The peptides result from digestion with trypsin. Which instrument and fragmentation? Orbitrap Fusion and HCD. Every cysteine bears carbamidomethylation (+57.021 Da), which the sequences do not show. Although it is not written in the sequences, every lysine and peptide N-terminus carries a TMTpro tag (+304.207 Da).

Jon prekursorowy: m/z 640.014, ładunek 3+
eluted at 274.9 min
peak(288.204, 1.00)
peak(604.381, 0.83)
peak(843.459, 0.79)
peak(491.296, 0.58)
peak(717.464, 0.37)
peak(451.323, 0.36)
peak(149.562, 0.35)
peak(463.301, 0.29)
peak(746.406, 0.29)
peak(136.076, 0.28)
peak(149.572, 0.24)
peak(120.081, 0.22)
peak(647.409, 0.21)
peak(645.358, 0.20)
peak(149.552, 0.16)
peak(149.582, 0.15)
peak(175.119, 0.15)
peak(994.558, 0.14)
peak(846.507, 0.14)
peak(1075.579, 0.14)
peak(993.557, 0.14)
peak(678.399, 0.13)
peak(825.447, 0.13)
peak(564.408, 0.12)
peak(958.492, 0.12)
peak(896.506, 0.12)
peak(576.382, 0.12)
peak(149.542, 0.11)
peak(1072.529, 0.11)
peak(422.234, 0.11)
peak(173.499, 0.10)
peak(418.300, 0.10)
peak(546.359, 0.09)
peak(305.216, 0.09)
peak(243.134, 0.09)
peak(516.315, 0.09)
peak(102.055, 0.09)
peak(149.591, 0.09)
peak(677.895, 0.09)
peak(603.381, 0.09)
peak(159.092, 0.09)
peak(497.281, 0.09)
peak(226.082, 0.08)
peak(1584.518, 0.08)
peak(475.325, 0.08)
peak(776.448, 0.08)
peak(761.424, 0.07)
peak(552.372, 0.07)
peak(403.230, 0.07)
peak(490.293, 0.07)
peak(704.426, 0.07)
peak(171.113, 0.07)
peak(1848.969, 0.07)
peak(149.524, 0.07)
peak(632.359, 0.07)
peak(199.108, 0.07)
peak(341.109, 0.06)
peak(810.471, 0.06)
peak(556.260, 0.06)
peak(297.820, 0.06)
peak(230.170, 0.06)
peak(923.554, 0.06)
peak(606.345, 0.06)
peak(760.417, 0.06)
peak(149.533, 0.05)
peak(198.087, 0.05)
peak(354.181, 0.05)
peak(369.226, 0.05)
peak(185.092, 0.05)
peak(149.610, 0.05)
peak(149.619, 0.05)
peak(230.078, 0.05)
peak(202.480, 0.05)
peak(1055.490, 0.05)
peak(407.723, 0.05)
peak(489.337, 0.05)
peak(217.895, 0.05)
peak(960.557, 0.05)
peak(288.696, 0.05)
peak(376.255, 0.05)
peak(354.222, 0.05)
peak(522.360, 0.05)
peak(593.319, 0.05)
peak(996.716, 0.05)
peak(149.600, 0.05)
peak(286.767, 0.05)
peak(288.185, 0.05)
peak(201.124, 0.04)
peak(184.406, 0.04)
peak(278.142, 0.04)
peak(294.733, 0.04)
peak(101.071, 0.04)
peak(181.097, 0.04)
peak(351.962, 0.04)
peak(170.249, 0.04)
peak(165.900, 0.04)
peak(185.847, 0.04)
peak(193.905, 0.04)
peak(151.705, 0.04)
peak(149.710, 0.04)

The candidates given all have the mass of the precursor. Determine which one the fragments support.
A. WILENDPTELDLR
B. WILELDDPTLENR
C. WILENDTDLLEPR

Best fit: A

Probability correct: 99%
Labelled peaks: [(102.06, "immonium E"), (159.09, "immonium W"), (171.11, "internal-PT-CO"), (175.12, "y1"), (181.10, "internal-PT-H2O"), (199.11, "internal-PT"), (230.08, "internal-ND"), (243.13, "internal-LE"), (288.20, "y2"), (305.22, "whole tag"), (403.23, "y3"), (422.23, "y7(2+)"), (463.30, "a1"), (491.30, "b1"), (516.32, "y4"), (556.26, "internal-PTELD"), (576.38, "a2"), (604.38, "b2"), (645.36, "y5"), (717.46, "b3"), (746.41, "y6"), (825.45, "y7-H2O"), (843.46, "y7"), (846.51, "b4"), (958.49, "y8"), (960.56, "b5"), (1072.53, "y9"), (1075.58, "b6")]